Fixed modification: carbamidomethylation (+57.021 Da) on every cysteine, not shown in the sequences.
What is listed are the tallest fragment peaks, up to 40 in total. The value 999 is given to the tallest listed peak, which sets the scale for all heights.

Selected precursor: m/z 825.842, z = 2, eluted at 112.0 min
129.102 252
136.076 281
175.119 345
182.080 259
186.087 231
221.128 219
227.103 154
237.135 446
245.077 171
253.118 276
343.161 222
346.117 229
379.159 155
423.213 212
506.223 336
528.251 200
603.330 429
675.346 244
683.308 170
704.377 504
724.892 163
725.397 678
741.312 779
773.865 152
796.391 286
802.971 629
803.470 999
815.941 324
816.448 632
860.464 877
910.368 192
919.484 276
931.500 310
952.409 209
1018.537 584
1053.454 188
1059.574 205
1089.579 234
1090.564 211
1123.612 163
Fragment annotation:
741.312 b6
237.135 b2
136.076 Y immonium
253.118 y2
182.080 y1
346.117 internal CGQ
423.213 b3
952.409 b8
910.368 y8
1053.454 b9
Leading candidate: VHWTGCPNTCGQAY - 0.99
Matched intensity: 23%
Backbone bonds with an ion: 7 of 13
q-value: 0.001
Measured neutral mass: 1649.669 Da
Cleavage: one end was not made by the enzyme

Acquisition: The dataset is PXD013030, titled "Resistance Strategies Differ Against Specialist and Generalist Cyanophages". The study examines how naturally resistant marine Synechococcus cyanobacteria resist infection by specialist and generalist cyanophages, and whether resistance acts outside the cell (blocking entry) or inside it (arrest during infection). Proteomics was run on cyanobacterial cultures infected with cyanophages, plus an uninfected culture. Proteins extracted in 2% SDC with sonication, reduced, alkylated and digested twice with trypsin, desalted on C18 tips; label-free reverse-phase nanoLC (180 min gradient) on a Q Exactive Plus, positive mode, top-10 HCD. Sample conditions: organism: Synechococcus; treatment: cyanophage infection. Proteolysis: trypsin. The technique used to fragment the peptides was HCD.